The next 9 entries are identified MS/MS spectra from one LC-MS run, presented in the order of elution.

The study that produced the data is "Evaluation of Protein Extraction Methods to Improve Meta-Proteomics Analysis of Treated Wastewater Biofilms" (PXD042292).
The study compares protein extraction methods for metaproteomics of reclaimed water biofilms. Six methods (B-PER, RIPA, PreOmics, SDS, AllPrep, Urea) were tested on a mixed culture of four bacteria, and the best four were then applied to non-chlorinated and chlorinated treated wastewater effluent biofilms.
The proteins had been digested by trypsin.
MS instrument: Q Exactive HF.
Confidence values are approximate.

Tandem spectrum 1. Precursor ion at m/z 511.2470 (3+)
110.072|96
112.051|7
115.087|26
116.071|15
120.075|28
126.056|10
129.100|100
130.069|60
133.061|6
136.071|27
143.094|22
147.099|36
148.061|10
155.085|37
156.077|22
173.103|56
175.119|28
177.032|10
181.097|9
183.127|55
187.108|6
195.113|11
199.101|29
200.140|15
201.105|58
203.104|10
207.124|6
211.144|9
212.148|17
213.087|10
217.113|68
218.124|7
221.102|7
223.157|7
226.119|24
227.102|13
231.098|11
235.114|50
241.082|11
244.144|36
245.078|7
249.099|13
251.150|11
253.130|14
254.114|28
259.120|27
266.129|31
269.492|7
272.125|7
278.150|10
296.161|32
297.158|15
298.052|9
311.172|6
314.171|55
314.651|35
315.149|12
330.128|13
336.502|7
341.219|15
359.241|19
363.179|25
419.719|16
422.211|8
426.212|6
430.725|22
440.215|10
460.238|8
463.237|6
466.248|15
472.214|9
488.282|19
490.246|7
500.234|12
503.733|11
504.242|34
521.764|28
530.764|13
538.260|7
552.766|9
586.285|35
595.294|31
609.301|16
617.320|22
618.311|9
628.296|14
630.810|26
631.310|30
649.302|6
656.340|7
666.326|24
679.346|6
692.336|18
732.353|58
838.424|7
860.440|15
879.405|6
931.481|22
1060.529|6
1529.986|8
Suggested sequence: EAAAEEAKDEEAIR
Est. probability: 0.99
Error: +1.9 ppm | Explained intensity: 27% | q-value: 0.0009
Interpreted peaks: 175.12 (y1+); 254.11 (b3-H2O+); 272.13 (b3+); 296.16 (EAI-H2O internal); 314.17 (EAI internal); 330.13 (AEE internal); 359.24 (y3+); 422.21 (y7-NH3++); 430.73 (y7++); 466.25 (y8++); 488.28 (y4+); 521.76 (y9-H2O++); 530.76 (y9++); 586.29 (y10-H2O++); 595.29 (y10++); 617.32 (y5+); 630.81 (y11++); 631.31 (y11++ isotope); 666.33 (y12++); 732.35 (y6+); 860.44 (y7+); 931.48 (y8+); 1060.53 (y9+)

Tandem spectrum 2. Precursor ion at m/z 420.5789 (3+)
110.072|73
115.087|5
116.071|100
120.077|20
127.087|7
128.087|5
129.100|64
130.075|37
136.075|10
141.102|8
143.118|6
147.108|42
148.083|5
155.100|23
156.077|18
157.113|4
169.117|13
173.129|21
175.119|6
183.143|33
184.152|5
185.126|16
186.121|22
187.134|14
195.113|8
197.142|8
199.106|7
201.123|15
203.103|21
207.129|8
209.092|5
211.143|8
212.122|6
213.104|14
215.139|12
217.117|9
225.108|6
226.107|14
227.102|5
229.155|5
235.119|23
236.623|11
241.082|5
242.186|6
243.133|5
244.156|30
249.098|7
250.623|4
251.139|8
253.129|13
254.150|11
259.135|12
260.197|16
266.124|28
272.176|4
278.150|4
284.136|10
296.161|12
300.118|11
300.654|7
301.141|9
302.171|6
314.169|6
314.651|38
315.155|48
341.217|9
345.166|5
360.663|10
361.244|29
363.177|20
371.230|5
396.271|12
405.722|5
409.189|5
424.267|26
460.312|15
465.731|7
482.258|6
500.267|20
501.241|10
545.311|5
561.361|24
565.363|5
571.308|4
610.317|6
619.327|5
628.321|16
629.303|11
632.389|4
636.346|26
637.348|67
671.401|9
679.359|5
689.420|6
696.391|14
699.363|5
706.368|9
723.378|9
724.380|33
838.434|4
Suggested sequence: KLEEAGATVTLK
Est. probability: 0.90
Error: +1.3 ppm | Explained intensity: 13% | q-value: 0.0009
Interpreted peaks: 186.12 (b3++); 242.19 (b2+); 260.20 (y2+); 272.18 (y5-H2O++); 361.24 (y3+); 371.23 (b3+); 460.31 (y4+); 482.26 (b4-H2O+); 500.27 (b4+); 561.36 (y5+); 571.31 (b5+); 610.32 (b6-H2O+); 628.32 (b6+); 632.39 (y6+); 671.40 (y7-H2O+); 689.42 (y7+); 699.36 (b7+)

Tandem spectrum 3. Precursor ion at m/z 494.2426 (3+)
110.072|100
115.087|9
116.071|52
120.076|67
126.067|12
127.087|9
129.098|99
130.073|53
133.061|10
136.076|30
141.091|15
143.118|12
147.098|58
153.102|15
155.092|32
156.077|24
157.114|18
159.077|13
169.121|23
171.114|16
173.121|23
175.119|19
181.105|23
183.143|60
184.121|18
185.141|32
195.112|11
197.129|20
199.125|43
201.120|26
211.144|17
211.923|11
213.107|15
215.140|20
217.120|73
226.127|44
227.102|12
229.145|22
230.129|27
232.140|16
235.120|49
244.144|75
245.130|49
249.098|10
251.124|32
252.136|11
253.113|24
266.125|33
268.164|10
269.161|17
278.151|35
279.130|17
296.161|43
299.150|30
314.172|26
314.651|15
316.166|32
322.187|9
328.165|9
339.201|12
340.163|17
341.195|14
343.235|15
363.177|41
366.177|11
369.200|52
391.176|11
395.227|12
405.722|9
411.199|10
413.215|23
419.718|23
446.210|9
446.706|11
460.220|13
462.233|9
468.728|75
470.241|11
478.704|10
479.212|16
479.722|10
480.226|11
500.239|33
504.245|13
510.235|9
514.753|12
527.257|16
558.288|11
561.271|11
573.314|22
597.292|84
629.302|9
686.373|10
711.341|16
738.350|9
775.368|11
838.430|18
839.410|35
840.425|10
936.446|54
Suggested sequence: AGTPFAPGANPMHGR
Est. probability: 0.99
Error: +1.3 ppm | Explained intensity: 23% | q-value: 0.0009
Interpreted peaks: 110.07 (H immonium); 175.12 (y1+); 232.14 (y2+); 299.15 (y5++); 316.17 (PFA internal); 340.16 (PGAN internal); 369.20 (y3+); 413.22 (PFAP internal); 468.73 (y9++); 470.24 (PFAPG internal); 500.24 (y4+); 504.25 (y10++); 527.26 (b6-H2O+); 597.29 (y5+); 711.34 (y6+); 936.45 (y9+)

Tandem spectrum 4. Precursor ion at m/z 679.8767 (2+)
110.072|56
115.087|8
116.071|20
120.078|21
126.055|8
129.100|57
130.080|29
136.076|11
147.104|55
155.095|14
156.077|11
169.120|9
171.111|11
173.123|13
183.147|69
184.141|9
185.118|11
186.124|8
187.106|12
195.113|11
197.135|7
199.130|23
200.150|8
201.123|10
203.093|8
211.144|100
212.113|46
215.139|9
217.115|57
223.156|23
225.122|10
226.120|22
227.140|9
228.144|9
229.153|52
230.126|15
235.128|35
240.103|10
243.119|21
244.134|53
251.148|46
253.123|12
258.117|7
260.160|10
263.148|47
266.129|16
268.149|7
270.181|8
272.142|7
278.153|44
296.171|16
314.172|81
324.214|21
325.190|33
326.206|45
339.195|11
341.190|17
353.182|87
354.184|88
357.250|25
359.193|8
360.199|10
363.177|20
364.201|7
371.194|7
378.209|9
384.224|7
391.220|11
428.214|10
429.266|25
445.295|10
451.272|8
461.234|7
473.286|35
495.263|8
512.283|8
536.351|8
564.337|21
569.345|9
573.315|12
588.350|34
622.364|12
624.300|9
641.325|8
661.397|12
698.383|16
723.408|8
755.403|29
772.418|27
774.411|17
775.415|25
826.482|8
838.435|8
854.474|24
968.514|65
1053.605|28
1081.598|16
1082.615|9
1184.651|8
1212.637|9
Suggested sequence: DRVVVEGVNIMK
Est. probability: 0.90
Error: +0.1 ppm | Explained intensity: 12% | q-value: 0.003
Interpreted peaks: 278.15 (y2+); 378.21 (b7++); 569.35 (b5+); 622.36 (y11++); 698.38 (b6+); 755.40 (b7+); 826.48 (a8+); 854.47 (b8+); 968.51 (b9+); 1053.61 (a10+); 1081.60 (b10+); 1184.65 (a11+); 1212.64 (b11+)

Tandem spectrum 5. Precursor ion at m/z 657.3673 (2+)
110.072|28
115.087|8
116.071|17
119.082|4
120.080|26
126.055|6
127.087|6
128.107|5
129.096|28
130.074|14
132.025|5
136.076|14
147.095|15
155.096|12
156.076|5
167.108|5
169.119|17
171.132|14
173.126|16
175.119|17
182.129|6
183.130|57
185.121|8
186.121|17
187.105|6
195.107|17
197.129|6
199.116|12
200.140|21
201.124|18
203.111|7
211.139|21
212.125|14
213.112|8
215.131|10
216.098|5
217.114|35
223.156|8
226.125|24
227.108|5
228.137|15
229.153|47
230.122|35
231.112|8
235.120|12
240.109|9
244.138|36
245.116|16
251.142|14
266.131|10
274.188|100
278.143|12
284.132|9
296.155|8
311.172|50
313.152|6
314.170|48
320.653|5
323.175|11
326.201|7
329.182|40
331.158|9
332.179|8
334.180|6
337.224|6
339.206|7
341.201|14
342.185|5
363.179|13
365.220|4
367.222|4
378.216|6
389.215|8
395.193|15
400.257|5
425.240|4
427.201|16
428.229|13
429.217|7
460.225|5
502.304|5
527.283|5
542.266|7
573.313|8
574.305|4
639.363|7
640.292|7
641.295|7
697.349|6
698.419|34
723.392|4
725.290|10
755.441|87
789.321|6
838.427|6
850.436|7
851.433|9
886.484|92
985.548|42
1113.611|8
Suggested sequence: VTQVMGPVIDVR
Est. probability: 0.99
Error: +2.1 ppm | Explained intensity: 35% | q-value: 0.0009
Interpreted peaks: 173.13 (a2+); 175.12 (y1+); 201.12 (b2+); 274.19 (y2+); 311.17 (b3-H2O+); 329.18 (b3+); 341.20 (y6-NH3++); 389.22 (y3+); 425.24 (PVID internal); 460.23 (TQVM internal); 502.30 (y4+); 542.27 (b5-NH3+); 698.42 (y6+); 755.44 (y7+); 886.48 (y8+); 985.55 (y9+); 1113.61 (y10+)

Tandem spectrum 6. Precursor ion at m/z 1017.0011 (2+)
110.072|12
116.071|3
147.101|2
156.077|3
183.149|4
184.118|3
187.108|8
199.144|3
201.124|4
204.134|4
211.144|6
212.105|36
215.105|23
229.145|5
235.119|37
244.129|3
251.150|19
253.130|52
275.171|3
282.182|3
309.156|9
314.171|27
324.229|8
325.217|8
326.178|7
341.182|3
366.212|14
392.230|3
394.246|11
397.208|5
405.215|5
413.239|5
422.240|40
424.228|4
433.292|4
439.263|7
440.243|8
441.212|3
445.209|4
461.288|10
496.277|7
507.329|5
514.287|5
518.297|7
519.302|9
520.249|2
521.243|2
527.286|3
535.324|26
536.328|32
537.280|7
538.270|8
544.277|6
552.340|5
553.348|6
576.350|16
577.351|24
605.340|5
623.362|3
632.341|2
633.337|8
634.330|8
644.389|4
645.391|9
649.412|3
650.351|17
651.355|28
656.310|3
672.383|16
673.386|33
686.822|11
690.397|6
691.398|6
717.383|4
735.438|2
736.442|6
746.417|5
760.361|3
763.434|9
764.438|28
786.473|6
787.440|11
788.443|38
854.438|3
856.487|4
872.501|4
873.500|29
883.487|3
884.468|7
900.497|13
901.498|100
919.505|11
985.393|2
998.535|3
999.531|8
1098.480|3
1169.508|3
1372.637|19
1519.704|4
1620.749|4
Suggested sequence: DVVVTFPEEYHAEELAGK
Est. probability: 0.90
Error: +4.3 ppm | Explained intensity: 13% | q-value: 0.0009
Interpreted peaks: 110.07 (H immonium); 187.11 (a2+); 204.13 (y2+); 215.11 (b2+); 275.17 (y3+); 314.17 (b3+); 413.24 (b4+); 496.28 (b5-H2O+); 514.29 (b5+); 686.82 (y12++); 717.38 (y7+); 760.36 (y13++); 854.44 (y8+); 1372.64 (y12+); 1519.70 (y13+); 1620.75 (y14+)

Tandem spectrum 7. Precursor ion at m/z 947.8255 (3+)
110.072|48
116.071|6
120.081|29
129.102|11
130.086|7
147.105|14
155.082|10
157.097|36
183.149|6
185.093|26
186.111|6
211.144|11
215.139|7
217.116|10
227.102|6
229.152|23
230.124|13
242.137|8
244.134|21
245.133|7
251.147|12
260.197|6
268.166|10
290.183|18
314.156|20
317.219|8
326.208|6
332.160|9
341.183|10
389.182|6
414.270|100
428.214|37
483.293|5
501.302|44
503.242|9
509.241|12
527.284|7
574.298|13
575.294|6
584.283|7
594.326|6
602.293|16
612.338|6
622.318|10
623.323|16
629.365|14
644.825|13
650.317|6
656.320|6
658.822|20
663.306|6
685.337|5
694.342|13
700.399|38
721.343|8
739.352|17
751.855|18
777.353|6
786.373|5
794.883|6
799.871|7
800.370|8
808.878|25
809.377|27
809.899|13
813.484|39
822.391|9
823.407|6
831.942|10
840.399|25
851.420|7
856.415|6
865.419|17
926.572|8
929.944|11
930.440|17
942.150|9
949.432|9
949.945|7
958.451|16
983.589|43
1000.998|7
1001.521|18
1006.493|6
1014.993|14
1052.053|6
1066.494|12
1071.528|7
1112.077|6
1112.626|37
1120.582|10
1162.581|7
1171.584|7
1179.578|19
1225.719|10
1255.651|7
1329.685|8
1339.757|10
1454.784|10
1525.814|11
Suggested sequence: SPFGGGVHTPELHADNLEGILAQSPGLK
Est. probability: 0.99
Error: +3.2 ppm | Explained intensity: 70% | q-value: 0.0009
Interpreted peaks: 110.07 (H immonium); 120.08 (F immonium); 129.10 (y1-H2O+); 130.09 (y1-NH3+); 155.08 (PG internal); 157.10 (a2+); 185.09 (b2+); 227.10 (PE internal); 260.20 (y2+); 268.17 (PGL internal); 317.22 (y3+); 332.16 (b3+); 389.18 (b4+); 414.27 (y4+); 483.29 (y5-H2O+); 501.30 (y5+); 574.30 (a7+); 584.28 (b7-H2O+); 602.29 (b7+); 612.34 (y6-NH3+); 629.37 (y6+); 658.82 (b13++); 663.31 (PELHAD internal); 685.34 (b14-H2O++); 694.34 (b14++); 700.40 (y7+); 721.34 (b8-H2O+); 739.35 (b8+); 751.86 (b15++); 799.87 (b16-H2O++); 800.37 (b16-NH3++); 808.88 (b16++); 809.38 (b16++ isotope); 813.48 (y8+); 822.39 (b9-H2O+); 831.94 (y16++); 840.40 (b9+); 856.42 (b17-H2O++); 865.42 (b17++); 926.57 (y9+); 929.94 (b18++); 930.44 (b18++ isotope); 942.15 (precursor-NH3+++); 949.95 (b19-NH3++); 958.45 (b19++); 983.59 (y10+); 1014.99 (b20++); 1052.05 (y20++); 1066.49 (b11+); 1071.53 (b21++); 1112.08 (y21-NH3++); 1112.63 (y11+); 1120.58 (y21++); 1162.58 (b23-NH3++); 1179.58 (b12+); 1225.72 (y12+); 1255.65 (y25++); 1339.76 (y13+); 1454.78 (y14+); 1525.81 (y15+)

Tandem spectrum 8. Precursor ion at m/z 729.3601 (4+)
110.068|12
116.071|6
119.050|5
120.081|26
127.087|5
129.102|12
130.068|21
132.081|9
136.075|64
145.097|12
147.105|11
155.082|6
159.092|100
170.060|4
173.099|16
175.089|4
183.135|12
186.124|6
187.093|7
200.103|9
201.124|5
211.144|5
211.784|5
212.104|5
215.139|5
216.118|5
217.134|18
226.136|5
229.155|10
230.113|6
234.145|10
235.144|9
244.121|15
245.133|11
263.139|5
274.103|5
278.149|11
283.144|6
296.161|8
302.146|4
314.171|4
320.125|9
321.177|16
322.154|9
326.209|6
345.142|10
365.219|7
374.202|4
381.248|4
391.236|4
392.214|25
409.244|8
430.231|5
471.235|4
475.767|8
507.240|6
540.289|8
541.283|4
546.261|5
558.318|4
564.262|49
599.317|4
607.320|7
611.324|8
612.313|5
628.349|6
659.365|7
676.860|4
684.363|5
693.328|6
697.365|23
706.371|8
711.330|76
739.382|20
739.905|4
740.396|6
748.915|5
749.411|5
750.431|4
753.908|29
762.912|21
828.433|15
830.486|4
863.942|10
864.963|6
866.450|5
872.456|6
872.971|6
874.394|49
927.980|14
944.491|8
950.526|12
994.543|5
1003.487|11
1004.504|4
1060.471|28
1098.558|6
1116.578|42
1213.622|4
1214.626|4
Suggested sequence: ATGDIATVHHLPPTLMAQWYFGDASSK
Est. probability: 0.99
Error: -0.2 ppm | Explained intensity: 65% | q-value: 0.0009
Interpreted peaks: 120.08 (F immonium); 129.10 (y1-H2O+); 136.08 (Y immonium); 145.10 (a2+); 155.08 (b2-H2O+); 159.09 (W immonium); 200.10 (AQ internal); 201.12 (TV internal); 211.14 (LP internal); 212.10 (b3-H2O+); 215.14 (TL internal); 230.11 (b3+); 234.15 (y2+); 245.13 (LM internal); 274.10 (TGD internal); 278.15 (PPT-H2O internal); 296.16 (PPT internal); 320.13 (FGD internal); 321.18 (y3+); 345.14 (b4+); 374.20 (y4-H2O+); 392.21 (y4+); 409.24 (LPPT internal); 507.24 (y5+); 540.29 (PPTLM internal); 564.26 (y6+); 607.32 (b12++); 611.32 (PPTLMA internal); 697.37 (b14-H2O++); 706.37 (b14++); 711.33 (y7+); 753.91 (b15-H2O++); 762.91 (b15++); 828.43 (b16++); 874.39 (y8+); 927.98 (b18++); 1003.49 (b10+); 1060.47 (y9+); 1116.58 (b11+); 1213.62 (b12+); 1214.63 (b12+ isotope)

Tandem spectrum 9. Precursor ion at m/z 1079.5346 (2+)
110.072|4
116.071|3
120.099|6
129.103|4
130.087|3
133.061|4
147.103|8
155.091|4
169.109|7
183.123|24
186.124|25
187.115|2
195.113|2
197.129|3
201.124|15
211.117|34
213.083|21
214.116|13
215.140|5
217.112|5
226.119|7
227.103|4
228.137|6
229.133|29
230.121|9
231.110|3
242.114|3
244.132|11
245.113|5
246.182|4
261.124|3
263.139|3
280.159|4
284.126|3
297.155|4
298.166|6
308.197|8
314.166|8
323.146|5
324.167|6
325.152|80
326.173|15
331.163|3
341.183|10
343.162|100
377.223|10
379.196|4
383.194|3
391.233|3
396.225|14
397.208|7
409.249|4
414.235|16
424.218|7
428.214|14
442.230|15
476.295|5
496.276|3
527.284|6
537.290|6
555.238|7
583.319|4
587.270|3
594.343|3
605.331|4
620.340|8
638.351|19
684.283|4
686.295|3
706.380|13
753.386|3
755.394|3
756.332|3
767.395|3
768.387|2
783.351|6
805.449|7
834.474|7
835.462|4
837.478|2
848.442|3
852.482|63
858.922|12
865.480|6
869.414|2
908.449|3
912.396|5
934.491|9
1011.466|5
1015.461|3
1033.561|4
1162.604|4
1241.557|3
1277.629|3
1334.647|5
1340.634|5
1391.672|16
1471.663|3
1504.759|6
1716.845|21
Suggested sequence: EVNVPDIGGDEVEVTEVMVK
Est. probability: 0.99
Error: +1.6 ppm | Explained intensity: 42% | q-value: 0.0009
Interpreted peaks: 129.10 (y1-H2O+); 130.09 (y1-NH3+); 201.12 (a2+); 246.18 (y2+); 325.15 (b3-H2O+); 326.17 (PDI internal); 343.16 (b3+); 377.22 (y3+); 383.19 (PDIG internal); 414.24 (a4+); 424.22 (b4-H2O+); 442.23 (b4+); 476.30 (y4+); 555.24 (PDIGGD internal); 605.33 (y5+); 706.38 (y6+); 767.40 (b7+); 805.45 (y7+); 858.92 (y16++); 908.45 (y17++); 934.49 (y8+); 1033.56 (y9+); 1162.60 (y10+); 1277.63 (y11+); 1334.65 (y12+); 1391.67 (y13+); 1504.76 (y14+); 1716.85 (y16+)